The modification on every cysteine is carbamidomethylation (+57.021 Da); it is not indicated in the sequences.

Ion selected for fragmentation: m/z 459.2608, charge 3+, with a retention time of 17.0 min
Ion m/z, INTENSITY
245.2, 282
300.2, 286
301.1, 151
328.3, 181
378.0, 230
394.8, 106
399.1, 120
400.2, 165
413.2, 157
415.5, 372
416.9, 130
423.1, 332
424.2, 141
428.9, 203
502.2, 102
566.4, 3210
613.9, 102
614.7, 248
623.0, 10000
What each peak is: y2 at 245.2; b7^2+ at 428.9; b9^2+ at 566.4; b9^3+ at 378.0; b10^2+ at 623.0
Interpretation: RVETVDRFQIL
Estimated confidence: strong, 90%
Could also be: nothing close
Calculated monoisotopic mass: 1374.7619 Da
Backbone bonds with an ion: 3 of 10

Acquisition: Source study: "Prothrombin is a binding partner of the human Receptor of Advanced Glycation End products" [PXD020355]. The sample analysed here came from Homo sapiens. The sample: material: plasma; extract: pull-down eluate, SDS-PAGE gel band, trypsin and chymotrypsin in-gel digest; fraction: gel spot 18. enzyme=chymotrypsin. MS/MS on LTQ Orbitrap, fragmentation by CID. Fragment masses are of low resolution, good to about 0.5 m/z.